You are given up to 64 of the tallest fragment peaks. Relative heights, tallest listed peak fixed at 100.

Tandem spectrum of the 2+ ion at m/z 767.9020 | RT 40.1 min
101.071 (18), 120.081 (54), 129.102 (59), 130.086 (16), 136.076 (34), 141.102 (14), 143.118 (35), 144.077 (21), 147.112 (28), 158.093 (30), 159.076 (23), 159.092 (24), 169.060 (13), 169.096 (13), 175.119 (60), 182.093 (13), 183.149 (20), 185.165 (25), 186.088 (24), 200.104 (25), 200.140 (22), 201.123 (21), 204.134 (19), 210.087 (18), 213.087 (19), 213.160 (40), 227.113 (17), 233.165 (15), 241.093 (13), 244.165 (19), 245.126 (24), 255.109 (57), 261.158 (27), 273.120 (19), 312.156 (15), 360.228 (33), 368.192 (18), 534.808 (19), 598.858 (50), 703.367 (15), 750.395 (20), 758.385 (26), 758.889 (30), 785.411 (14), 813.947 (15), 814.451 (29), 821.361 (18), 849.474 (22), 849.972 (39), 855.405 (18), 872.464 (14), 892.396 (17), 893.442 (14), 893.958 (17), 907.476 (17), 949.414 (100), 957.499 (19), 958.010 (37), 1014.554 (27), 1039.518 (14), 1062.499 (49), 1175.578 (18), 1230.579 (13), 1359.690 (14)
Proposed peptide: VLFLLGAD(cam)GGC(cam)VTR (medium)
Fragment matches: 120.081: imm(F); 158.093: y1-NH3; 175.119: y1; 185.165: a2; 213.160: b2; 360.228: b3; 821.361: y7; 892.396: y8; 949.414: y9; 1062.499: y10; 1175.578: y11

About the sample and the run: The sample was taken from Equus caballus. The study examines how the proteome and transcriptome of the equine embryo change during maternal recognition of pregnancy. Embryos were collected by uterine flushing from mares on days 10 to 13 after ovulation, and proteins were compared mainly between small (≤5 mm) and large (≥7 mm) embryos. Recorded for this sample: material: embryo (conceptus). Protease: trypsin. Note that the data were acquired on Q Exactive HF with HCD fragmentation.